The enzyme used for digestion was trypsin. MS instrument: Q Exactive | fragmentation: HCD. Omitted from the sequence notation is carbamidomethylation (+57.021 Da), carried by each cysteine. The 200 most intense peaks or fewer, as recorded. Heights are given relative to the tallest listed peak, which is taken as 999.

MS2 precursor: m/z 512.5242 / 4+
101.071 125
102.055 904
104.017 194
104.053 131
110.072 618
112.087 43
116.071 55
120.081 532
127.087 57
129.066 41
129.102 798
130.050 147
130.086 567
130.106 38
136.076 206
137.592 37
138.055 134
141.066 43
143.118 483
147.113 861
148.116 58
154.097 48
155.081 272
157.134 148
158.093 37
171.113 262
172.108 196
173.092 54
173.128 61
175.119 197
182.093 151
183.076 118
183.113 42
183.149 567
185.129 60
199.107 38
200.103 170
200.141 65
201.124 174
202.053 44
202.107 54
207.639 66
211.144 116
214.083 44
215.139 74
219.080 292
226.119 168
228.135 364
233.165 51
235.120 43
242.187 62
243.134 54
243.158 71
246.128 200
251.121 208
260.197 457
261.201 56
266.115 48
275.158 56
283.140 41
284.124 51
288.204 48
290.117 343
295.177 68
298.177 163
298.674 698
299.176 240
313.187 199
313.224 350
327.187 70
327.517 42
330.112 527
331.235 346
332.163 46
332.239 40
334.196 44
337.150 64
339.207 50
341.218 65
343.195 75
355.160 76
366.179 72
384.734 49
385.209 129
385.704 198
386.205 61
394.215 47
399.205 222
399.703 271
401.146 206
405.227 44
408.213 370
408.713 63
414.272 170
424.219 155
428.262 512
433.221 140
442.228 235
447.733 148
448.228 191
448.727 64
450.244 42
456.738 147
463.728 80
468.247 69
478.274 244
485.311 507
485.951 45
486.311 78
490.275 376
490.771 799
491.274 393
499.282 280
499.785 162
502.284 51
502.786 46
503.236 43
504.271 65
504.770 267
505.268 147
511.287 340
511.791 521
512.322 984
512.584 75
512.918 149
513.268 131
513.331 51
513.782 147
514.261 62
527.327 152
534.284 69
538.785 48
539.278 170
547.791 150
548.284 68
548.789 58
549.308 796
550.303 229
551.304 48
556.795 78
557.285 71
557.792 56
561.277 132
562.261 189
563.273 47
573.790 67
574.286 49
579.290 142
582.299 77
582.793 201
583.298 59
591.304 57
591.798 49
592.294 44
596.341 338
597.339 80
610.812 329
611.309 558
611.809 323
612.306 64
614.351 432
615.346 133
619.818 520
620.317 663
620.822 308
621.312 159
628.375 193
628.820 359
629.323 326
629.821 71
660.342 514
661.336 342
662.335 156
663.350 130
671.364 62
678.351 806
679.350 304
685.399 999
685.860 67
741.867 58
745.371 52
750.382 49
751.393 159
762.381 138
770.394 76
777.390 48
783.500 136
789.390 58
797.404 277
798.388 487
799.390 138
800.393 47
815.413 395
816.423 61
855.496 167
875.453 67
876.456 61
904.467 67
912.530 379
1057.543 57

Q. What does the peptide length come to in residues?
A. It has 19 residues.

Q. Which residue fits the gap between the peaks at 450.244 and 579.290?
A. The distance between the peaks is 129.046, which fits the residue mass of glutamate (E), 129.043.

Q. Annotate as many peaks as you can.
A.
y1	147.113
y2	260.197
y3	331.235
y4	478.274
y5	549.308
y5^2	275.158
y9^2	468.247
b2	200.103
b3	313.187
b4	450.244
b5	579.290
b6	678.351
b7	815.413
b7^2	408.213
b8^2	456.738
b10^2	556.795
b12^2	628.820
y1-H2O	129.102
y1-NH3	130.086
y2-H2O	242.187
y3-H2O	313.224
y4-CH4SO	414.272
y5-CH4SO	485.311
y5-CH4SO^2	243.158
y6-CH4SO	614.351
b2-H2O	182.093
b2-NH3	183.076
b3-H2O	295.177
b4-NH3	433.221
b5-H2O	561.277
b5-NH3	562.261
b6-H2O	660.342
b6-NH3	661.336
b7-H2O	797.404
b7-NH3	798.388
b7-H2O^2	399.205
b7-NH3^2	399.703
b8-H2O^2	447.733
b8-NH3^2	448.228
b9-H2O^2	504.271
b9-NH3^2	504.770
b10-H2O^2	547.791
b10-NH3^2	548.284
b11-H2O^2	591.304
b11-NH3^2	591.798
b12-H2O^2	619.818
b12-NH3^2	620.317
a1	101.071
a2	172.108
int. GL-CO	143.118
int. AL-CO	157.134
int. GL	171.113
int. IS-CO	173.128
int. IS-H2O	183.113
int. PI-CO	183.149
int. AL	185.129
int. IS	201.124
int. PI	211.144
int. LE-CO	215.139
int. AM[Oxidation]	219.080
int. HP	235.120
int. LE	243.134
int. AM[Oxidation]A	290.117
int. PIS	298.177
int. M[Oxidation]AL	332.163
int. HEV	366.179
int. PISS	385.209
int. PISSG	442.228
int. HEVH	503.236
E immonium	102.055
M immonium	104.053
H immonium	110.072
y1-H2O iso1	130.106
y1 iso1	148.116
y2 iso1	261.201
y3 iso1	332.239
b7^2 iso1	408.713
b8-NH3^2 iso1	448.727
y5-CH4SO iso1	486.311
b9-NH3^2 iso1	505.268
b10-NH3^2 iso1	548.789
b11-NH3^2 iso1	592.294
b12-NH3^2 iso1	620.822
b12^2 iso1	629.323
b12^2 iso2	629.821
b6-NH3 iso1	662.335
b6 iso1	679.350
b7-NH3 iso1	799.390
b7-NH3 iso2	800.393
b7 iso1	816.423

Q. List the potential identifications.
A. QALHEVHPISSGLEAM[Oxidation]ALK - 99%

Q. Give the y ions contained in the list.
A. y1, y2, y3, y4, y5 and y9.

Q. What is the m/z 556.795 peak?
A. m/z 556.795: b10^2, the first 10 residues (QALHEVHPIS), charge 2+.

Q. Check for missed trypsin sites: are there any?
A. No.